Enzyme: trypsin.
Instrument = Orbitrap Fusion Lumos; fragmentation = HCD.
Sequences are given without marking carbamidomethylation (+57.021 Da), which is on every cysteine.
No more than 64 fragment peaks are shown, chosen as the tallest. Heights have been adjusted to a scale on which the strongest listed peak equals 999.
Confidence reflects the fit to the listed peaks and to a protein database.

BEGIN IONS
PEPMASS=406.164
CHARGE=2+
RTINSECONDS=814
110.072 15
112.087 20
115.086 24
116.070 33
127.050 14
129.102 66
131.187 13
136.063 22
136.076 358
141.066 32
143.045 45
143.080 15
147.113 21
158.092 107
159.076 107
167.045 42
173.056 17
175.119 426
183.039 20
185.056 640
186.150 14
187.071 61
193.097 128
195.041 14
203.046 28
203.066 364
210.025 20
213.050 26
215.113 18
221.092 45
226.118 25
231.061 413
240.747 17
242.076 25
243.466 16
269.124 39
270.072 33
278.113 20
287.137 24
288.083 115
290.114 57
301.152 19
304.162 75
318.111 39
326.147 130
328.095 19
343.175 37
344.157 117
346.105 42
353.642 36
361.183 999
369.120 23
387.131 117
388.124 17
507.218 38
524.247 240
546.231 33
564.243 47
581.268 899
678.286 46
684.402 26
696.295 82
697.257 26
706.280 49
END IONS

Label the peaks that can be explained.
175.119: y1
304.162: y2
361.183: y3
524.247: y4
581.268: y5
696.295: y6
231.061: b2
288.083: b3
158.092: y1-NH3
287.137: y2-NH3
343.175: y3-H2O
344.157: y3-NH3
507.218: y4-NH3
564.243: y5-NH3
678.286: y6-H2O
213.050: b2-H2O
270.072: b3-H2O
203.066: a2
159.076: int(GE-CO)
173.056: int(DG)
187.071: int(GE)
193.097: int(GY-CO)
221.092: int(GY)
278.113: int(GYG)
112.087: immonium R-NH3
136.076: immonium Y

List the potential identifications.
DDGYGER
Confidence: 0.99

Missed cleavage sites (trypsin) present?
Missed sites: 0.

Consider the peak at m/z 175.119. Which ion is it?
Ion: y1. m/z: 175.119. Corresponds to the last residue (R), charge 1+.

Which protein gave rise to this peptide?
DNA/RNA-binding protein Alba-like domain-containing protein (AXX17_At3g06940, A0A178V8F0), residues 280 to 286; it is shared, with other genes numbering 4.